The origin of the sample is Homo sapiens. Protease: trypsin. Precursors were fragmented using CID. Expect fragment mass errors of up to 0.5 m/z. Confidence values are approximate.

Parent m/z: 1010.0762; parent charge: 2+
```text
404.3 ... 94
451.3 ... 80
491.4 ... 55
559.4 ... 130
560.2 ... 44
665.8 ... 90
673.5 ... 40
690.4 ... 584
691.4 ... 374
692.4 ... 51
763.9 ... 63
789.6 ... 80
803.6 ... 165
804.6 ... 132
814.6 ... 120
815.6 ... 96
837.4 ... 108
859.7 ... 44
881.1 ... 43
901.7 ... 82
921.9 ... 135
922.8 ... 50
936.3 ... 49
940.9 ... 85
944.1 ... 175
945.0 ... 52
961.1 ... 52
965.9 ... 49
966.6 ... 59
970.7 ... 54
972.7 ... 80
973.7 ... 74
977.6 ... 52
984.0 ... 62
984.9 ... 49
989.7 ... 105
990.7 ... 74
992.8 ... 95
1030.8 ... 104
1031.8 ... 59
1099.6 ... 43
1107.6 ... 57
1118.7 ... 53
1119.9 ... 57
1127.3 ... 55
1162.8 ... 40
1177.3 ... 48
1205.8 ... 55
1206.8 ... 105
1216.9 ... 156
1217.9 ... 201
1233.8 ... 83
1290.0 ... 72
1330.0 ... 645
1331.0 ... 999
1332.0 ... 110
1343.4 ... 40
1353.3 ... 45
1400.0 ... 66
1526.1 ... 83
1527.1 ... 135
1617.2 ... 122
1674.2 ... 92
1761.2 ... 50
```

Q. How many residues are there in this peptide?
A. Peptide length = 16 residues.

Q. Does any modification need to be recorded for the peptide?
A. Yes. The peptide carries the following: a TMTpro tag on the N-terminus.

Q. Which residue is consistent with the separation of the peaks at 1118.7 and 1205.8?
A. The interval measures 87.1 and matches serine (S), residue mass 87.0.

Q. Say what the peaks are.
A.
y6 690.4
y7 803.6
y9 989.7
y10 1118.7
y11 1205.8
b1 404.3
b2 491.4
b5 814.6
b6 901.7
b7 1030.8
b9 1216.9
b10 1330.0
b12 1526.1
y6-17 673.5
y9-17 972.7
y9 M+1 990.7
b7 M+1 1031.8

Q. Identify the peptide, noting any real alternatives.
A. [TMTpro]-VSPLLSEGELPVFSQL
How sure: 99%
Runners-up: none in contention

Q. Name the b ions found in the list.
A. b1, b2, b5, b6, b7, b9, b10 and b12.

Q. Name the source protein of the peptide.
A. Isoform 2 of Zinc finger protein 414 (ZNF414, Q96IQ9-2), residues 375 to 390.